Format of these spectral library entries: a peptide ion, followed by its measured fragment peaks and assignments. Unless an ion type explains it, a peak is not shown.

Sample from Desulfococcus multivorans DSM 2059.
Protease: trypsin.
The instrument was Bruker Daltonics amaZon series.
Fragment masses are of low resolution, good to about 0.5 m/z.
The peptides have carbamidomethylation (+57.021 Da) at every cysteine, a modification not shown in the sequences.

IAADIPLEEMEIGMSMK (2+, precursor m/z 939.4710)
343.24 [6] [a4]
353.21 [3] [b4-H2O]
365.10 [27] [y3]
371.24 [7] [b4]
456.31 [3] [a5]
484.31 [25] [b5]
496.22 [18] [y4]
553.19 [23] [y5]
666.23 [20] [y6]
697.82 [6] [y12++]
754.48 [11] [y13++]
795.41 [3] [y7]
1083.68 [13] [b10]
1212.58 [11] [b11]
1325.82 [33] [b12]
1382.71 [17] [b13]
1394.71 [100] [y12]
1496.77 [6] [b14-NH3]
1513.69 [18] [b14]
1600.61 [5] [b15]
Probability correct: 99%

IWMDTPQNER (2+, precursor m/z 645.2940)
272.04 [11] [a2]
300.06 [73] [b2]
304.05 [3] [y2]
418.21 [6] [y3]
431.12 [20] [b3]
546.26 [19] [y4 or b4]
588.74 [9] [y9++]
629.30 [15] [b5-H2O]
636.71 [86] [precursor-H2O++]
744.38 [51] [y6]
859.38 [51] [y7]
990.42 [100] [y8]
1115.55 [2] [b9]
Probability correct: 99%

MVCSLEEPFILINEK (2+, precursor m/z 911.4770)
390.13 [43] [y3]
503.23 [23] [y4]
573.30 [22] [b5-H2O]
616.34 [42] [y5]
720.32 [16] [b6]
729.57 [12] [y6]
796.19 [29] [y13++]
831.32 [12] [b7-H2O]
849.24 [56] [b7]
973.55 [85] [y8]
1093.50 [11] [b9]
1102.65 [28] [y9]
1103.71 [6] [y9 isotope]
1188.61 [9] [b10-H2O]
1206.57 [42] [b10]
1231.69 [100] [y10]
1319.69 [17] [b11]
1344.61 [30] [y11]
1432.72 [56] [b12]
1675.95 [10] [b14]
Probability correct: 99%